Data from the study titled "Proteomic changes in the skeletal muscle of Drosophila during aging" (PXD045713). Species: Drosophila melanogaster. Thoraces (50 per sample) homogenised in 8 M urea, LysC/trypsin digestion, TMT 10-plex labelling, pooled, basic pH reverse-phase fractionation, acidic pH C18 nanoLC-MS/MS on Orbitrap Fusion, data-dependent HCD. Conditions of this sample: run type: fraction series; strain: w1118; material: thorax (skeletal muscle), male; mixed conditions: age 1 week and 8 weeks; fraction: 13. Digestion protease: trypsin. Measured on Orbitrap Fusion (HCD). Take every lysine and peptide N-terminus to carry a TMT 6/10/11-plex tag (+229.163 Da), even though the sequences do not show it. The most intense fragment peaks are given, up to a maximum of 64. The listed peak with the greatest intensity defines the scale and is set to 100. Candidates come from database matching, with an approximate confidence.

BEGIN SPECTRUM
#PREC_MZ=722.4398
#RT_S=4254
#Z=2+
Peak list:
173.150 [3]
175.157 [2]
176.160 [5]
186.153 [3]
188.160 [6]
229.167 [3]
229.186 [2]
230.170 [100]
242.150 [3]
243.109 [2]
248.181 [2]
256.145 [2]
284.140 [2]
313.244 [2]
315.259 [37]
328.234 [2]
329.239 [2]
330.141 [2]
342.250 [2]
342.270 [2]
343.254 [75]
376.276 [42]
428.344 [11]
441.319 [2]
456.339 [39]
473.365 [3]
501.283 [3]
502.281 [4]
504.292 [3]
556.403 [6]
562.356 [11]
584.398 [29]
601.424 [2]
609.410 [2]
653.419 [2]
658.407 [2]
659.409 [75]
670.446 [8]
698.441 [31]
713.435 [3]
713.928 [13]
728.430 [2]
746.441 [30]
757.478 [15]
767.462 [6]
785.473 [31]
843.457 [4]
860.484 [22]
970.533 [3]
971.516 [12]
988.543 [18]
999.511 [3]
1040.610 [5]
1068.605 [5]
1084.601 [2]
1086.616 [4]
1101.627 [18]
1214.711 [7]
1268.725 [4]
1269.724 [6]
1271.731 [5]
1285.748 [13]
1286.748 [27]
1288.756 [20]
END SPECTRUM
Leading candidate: LIQNSPWK - 0.99
PTMs: only the fixed ones; Monoisotopic mass: 1442.8651 Da; Error: -0.1 ppm; Matched intensity: 82%; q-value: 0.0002; Source protein: Nahoda protein (nahoda, Q9GP66); Observed mass: 1442.865 Da
Ions assigned: 376.276 is y1 | 562.356 is y2 | 659.409 is y3 | 746.441 is y4 | 860.484 is y5 | 988.543 is y6 | 1101.627 is y7 | 343.254 is b1 | 456.339 is b2 | 584.398 is b3 | 698.441 is b4 | 785.473 is b5 | 1068.605 is b7 | 728.430 is y4-H2O | 843.457 is y5-NH3 | 970.533 is y6-H2O | 971.516 is y6-NH3 | 1084.601 is y7-NH3 | 767.462 is b5-H2O | 315.259 is a1 | 428.344 is a2 | 556.403 is a3 | 670.446 is a4 | 757.478 is a5 | 1040.610 is a7 | 713.435 is p-H2O^2 | 713.928 is p-NH3^2 | 242.150 is internal IQ | 243.109 is internal QN | 256.145 is internal PW-CO | 284.140 is internal PW | 330.141 is internal QNS | 230.170 is intact tag